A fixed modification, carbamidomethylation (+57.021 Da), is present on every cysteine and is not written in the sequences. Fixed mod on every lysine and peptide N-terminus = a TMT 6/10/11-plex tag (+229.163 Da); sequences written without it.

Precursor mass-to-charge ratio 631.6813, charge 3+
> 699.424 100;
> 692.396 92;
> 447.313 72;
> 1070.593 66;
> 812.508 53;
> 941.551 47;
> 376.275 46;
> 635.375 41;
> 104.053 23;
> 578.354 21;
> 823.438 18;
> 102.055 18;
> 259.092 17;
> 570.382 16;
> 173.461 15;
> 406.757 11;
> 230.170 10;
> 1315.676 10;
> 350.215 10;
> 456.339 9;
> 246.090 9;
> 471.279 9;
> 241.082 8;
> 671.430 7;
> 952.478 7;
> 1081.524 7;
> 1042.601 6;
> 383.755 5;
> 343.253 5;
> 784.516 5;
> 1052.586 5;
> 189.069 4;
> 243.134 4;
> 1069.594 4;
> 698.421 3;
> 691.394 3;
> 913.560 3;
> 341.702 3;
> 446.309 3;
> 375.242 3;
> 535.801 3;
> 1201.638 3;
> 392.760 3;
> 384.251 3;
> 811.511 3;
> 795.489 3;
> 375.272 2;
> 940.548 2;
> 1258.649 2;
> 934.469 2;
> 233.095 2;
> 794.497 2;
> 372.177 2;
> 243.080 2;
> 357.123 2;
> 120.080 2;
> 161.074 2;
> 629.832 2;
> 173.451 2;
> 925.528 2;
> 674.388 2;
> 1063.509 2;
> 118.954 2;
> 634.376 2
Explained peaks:
376.275: y(1)
447.313: y(2)
578.354: y(3)
635.375: y(4)
692.396: y(5)
823.438: y(6)
952.478: y(7)
1081.524: y(8)
343.253: b(1)
456.339: b(2)
570.382: b(3)
699.424: b(4)
812.508: b(5)
941.551: b(6)
1070.593: b(7)
1201.638: b(8)
1258.649: b(9)
1315.676: b(10)
934.469: y(7)-H2O
1063.509: y(8)-H2O
794.497: b(5)-H2O
795.489: b(5)-NH3
1052.586: b(7)-H2O
671.430: a(4)
784.516: a(5)
913.560: a(6)
1042.601: a(7)
161.074: internal MG-CO
189.069: internal MG
241.082: internal EE-H2O
243.134: internal EI
246.090: internal MGG
259.092: internal EE
372.177: internal EIE
102.055: immonium E
104.053: immonium M
230.170: intact tag
Assignment: LINEIEEMGGMAK (high, 99%)
Formula: C76[13C]8H143N17[15N]2O25S2
Precursor error: +3.6 ppm
Cleavages seen: 12 of 12
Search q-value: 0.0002
From protein: Methylmalonyl-CoA mutase, mitochondrial (MMUT, P22033)
Protein positions: 445-457
Organism: Homo sapiens
Order not fixed by the main ion series: none

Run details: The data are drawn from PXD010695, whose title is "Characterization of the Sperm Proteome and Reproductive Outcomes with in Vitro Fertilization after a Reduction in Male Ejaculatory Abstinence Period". Sample: Homo sapiens. Digested with trypsin. Fragmentation was carried out by HCD, with Orbitrap Fusion as the instrument.